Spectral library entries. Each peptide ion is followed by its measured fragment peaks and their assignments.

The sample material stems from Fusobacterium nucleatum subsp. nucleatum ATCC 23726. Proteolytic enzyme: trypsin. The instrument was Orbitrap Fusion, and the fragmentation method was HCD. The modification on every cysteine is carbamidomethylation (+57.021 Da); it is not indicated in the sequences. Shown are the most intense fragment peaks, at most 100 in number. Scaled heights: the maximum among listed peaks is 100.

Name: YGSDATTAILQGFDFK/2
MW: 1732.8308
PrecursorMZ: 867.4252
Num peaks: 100
147.113 23 y1
173.091 6 internal AT
173.428 41
173.467 20
187.075 5
193.097 13 a2
203.066 10 internal SD
221.092 53 b2
233.096 5
235.110 11 internal FD-28
237.126 5
242.077 13 internal GSD-18
242.150 12 internal LQ
247.109 12
256.132 13
260.089 25 internal GSD
263.104 8 internal FD
270.107 5
276.170 6 y2-18
286.177 9 internal TAI
287.109 6
288.123 5
290.120 5
294.182 68 y2
303.128 8
308.127 19 b3
313.120 8
316.127 6
320.125 19 internal GFD
327.167 6
331.126 20 internal GSDA
334.136 8
345.182 6
353.139 5
357.141 12
377.148 10
378.137 6
387.226 6 internal TTAI
396.152 7
399.258 6 internal TAIL
405.146 19 b4-18
406.138 7
409.211 30 y3
414.165 11
423.156 32 b4
430.173 9
431.160 15
432.169 10
448.187 32 internal QGFD
449.176 26
458.178 6
460.188 7
466.199 12
467.195 9 internal GFDF
468.189 6
470.208 6
476.186 11 b5-18
479.191 7
494.193 13 b5
511.212 6
515.208 8
532.211 10
547.238 8
550.224 9
556.277 20 y4
559.223 8
561.271 14
568.239 9
569.233 7
577.231 15 b6-18
578.244 11
586.256 7
595.255 12
604.263 9
613.303 96 y5
615.282 10
660.269 13
678.295 7
681.320 6
690.323 6
705.305 6
723.346 19 y6-18
724.337 42 y6-17
731.323 12
741.359 29 y6
749.311 11 b8-18
837.409 6 y7-17
854.444 100 y7
856.439 12
967.527 56 y8
969.548 13
1038.559 48 y9
1040.563 13
1139.609 55 y10
1141.613 16
1240.646 33 y11
1241.666 33
1311.693 10 y12
1312.696 14 y12 iso1
1426.721 8 y13
Reliability: high, 99%

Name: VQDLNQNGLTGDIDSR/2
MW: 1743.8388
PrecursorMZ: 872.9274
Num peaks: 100
169.096 2
173.444 26
175.119 12 y1
194.081 3
200.139 3 a2
201.123 7
211.107 15 b2-17
226.082 6
227.066 4
228.134 36 b2
229.123 6
243.109 10 internal NQ
244.093 22 internal QD
262.086 3
262.151 100 y2
280.130 5
308.123 2
325.149 2 b3-18
326.136 9 b3-17
339.168 4
340.134 3
343.162 73 b3
343.258 2
357.176 10 internal QDL
359.178 3
360.153 3 y3-17
377.178 17 y3
397.145 3
411.224 3
421.195 2
428.251 6 a4
436.182 4
453.212 4
454.199 6
456.247 5 b4
471.223 6 internal QDLN
472.243 3
490.262 34 y4
525.263 3
535.257 3
553.265 6 b5-17
565.307 6
568.253 3
570.286 8 b5
581.264 4
582.255 5
587.295 3
588.284 3 y11^2
589.808 4
605.290 8 y5
606.286 3
647.318 13
662.312 39 y6
664.308 3
681.319 4 b6-17
698.348 5 b6
701.357 3
701.681 3
719.327 3
733.325 2
739.371 17
739.700 17
740.037 14
745.348 3 y7-18
746.362 2
754.327 2
763.360 56 y7
778.350 3
795.378 3
826.391 3
826.862 3
876.444 13 y8
915.464 5
916.449 4
923.459 9
933.464 52 y9
1012.444 3
1013.443 3
1030.484 12 y10-17
1047.507 58 y10
1135.551 3
1141.511 3
1157.549 5 y11-18
1158.545 19 y11-17
1159.533 10
1175.568 22 y11
1254.574 4
1255.545 4
1256.569 4
1272.588 14 y12-17
1289.608 43 y12
1300.583 4
1301.609 3
1386.659 2
1402.700 12 y13
1483.679 3
1499.789 3
1500.693 8 y14-17
1517.719 24 y14
1656.722 3
Reliability: high, 99%

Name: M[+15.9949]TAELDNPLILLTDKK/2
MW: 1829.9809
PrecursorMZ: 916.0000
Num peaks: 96
147.112 5 y1
155.083 4 internal TA-18
157.097 10
167.081 6
173.093 7 internal TA
173.125 4
173.317 3
173.379 3
173.447 33
183.078 4 internal AE-18
183.148 5
184.071 6
185.093 8 b2-64
199.180 6 internal LI-28
201.086 9 internal AE
203.085 3
205.064 4
209.021 3
211.142 4
212.104 6 internal NP
221.096 23 a2
226.118 6
227.177 5 internal LI
231.080 14 b2-18
238.119 8
244.132 8 internal DK
249.031 3
249.091 100 b2
249.138 3
251.087 4
256.127 5
274.124 7
275.209 28 y2
276.103 11
284.119 4
292.134 6 a3
302.122 19 b3-18
312.116 4
320.129 26 b3
324.229 9 internal PLI
325.183 5
340.134 4
343.158 7
345.176 6 internal TDK
358.161 5 internal ELD
367.165 6
373.118 3
385.171 11 b4-64
390.234 10 y3
412.220 4
431.162 15 b4-18
437.319 12
438.281 6
440.221 14
449.172 34 b4
491.285 35 y4
498.259 6 b5-64
544.250 7 b5-18
550.395 5 internal PLILL
551.374 5
553.310 14
562.259 6 b5
571.352 8
604.370 35 y5
649.368 5
659.273 5 b6-18
660.266 4
666.381 11
677.296 7
682.338 6
717.453 58 y6
766.468 6
773.325 5 b7-18
791.342 6
830.544 15 y7
831.529 12
866.469 5
880.518 5
894.550 5
943.612 8 y8
1023.634 5 y9-17
1032.524 6
1040.677 56 y9
1154.723 29 y10
1156.716 7
1252.693 6
1253.734 4
1269.741 35 y11
1365.825 4 y12-17
1382.836 27 y12
1494.837 5 y13-17
1511.882 19 y13
1513.785 7
1582.898 11 y14
1583.917 16
1584.841 7
Reliability: high, 99%

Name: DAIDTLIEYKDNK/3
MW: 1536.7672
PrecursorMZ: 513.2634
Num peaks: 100
130.086 4 y1-17
136.076 6 imm Y
141.066 16
142.049 3
144.066 5
147.113 11 y1
157.134 10 internal AI-28
159.077 100 a2
173.421 8
173.459 14
183.113 4
183.149 3
185.128 4 internal AI
187.071 42 b2
187.145 22 internal TL-28
189.087 14 internal DT-28
197.129 3 internal TL-18
199.072 7 internal DT-18
199.181 16 internal LI-28
201.124 8 internal ID-28
209.092 3
215.140 16 internal TL
217.082 24 internal DT
226.118 6
227.176 7 internal LI
229.119 21 internal ID
243.137 9
244.131 7 y2-17
254.150 11
255.150 2
261.157 40 y2
284.163 9
285.159 3
286.143 3
292.166 11 internal YK
300.154 4 b3
302.171 3
312.157 52 internal IDT-18
328.227 2
330.167 43 internal IDT
356.220 5 internal LIE
376.185 20 y3
389.697 3
397.245 5
406.200 3 internal IEY
407.195 6 internal YKD
415.250 5
425.240 7
443.252 12 internal IDTL
444.248 2
455.239 7 y7^2
456.232 3
486.269 4 y4-18
487.255 5 y4-17
504.278 17 y4
518.227 8
519.250 3
521.235 3 internal YKDN
536.244 7
539.249 3
553.814 3
554.281 3
562.304 9 y9^2
572.295 4
573.291 3 b10-17^2
582.283 3
610.818 5 y10-18^2
611.315 6 y10-18^2 iso1
619.818 15 y10^2
632.314 4
633.265 4
649.327 13 y5-18
650.311 16 y5-17
651.302 5
667.344 39 y5
669.337 4
676.364 3 y11^2
676.858 4
761.352 5
762.383 6
764.344 3
778.377 15 y6-18
779.368 14 y6-17
780.386 5
796.387 67 y6
799.390 2
863.450 4
874.458 3
891.455 3 y7-18
892.445 10 y7-17
893.462 4
909.467 59 y7
960.442 2
978.472 8
1006.522 3
1022.548 15 y8
1092.559 3
1123.598 7 y9
1221.620 3
1238.613 6 y10
Reliability: high, 99%